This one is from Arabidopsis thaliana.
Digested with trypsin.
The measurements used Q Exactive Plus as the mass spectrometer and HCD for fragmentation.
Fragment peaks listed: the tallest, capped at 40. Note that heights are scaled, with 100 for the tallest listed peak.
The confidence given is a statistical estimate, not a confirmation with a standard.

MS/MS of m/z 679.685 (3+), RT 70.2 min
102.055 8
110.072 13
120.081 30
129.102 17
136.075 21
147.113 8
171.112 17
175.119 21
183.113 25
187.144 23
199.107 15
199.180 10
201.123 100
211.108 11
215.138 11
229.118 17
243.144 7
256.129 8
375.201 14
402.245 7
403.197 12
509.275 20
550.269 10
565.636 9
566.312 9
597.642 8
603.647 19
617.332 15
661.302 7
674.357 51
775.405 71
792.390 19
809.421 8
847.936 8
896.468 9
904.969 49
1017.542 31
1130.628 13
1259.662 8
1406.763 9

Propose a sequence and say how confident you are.
1) EVPTGFFEIK(gg)TGSQNIR, confident

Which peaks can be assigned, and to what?
- a1, 102.055
- imm F, 120.081
- internal PT-CO, 171.112
- y1, 175.119
- internal PT, 199.107
- a2, 201.123
- b2-H2O, 211.108
- b2, 229.118
- internal PTG, 256.129
- y3, 402.245
- internal PTGF, 403.197
- y8^2+, 509.275
- internal PTGFF, 550.269
- y15^3+, 603.647
- y5, 617.332
- y6, 674.357
- y7, 775.405
- y14-NH3^2+, 847.936
- y15^2+, 904.969
- y8, 1017.542
- y9, 1130.628
- y10, 1259.662